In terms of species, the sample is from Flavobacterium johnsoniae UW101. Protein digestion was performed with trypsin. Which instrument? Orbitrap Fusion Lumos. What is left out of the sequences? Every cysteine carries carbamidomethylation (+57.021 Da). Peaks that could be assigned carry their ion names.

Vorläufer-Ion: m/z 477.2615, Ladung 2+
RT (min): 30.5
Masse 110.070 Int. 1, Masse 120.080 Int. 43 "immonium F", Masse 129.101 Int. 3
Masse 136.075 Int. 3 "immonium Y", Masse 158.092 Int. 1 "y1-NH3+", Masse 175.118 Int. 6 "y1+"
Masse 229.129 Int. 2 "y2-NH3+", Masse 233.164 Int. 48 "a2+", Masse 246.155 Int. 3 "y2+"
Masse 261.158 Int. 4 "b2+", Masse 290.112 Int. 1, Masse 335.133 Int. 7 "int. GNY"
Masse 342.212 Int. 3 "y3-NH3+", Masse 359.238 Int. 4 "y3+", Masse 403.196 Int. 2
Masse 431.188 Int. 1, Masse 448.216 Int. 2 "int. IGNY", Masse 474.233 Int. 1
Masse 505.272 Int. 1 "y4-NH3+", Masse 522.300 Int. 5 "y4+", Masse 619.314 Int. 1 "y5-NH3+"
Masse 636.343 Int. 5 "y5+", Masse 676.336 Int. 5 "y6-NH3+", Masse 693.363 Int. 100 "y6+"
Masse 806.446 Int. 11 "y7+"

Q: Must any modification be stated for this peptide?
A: No modification to report.

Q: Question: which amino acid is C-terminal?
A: R, that is, arginine.

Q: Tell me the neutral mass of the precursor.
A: The neutral mass is 952.508 Da, from (m/z − 1.00728) × 2.

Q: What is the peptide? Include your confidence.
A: FIGNYLAR - firm

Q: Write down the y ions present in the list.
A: y1, y2, y3, y4, y5, y6 and y7.

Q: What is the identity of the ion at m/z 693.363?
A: The identity of the m/z 693.363 peak is y6+: the last 6 residues (GNYLAR), charge 1+.

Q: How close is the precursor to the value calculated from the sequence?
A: The m/z calculates to 477.2638, so the error is -4.8 ppm.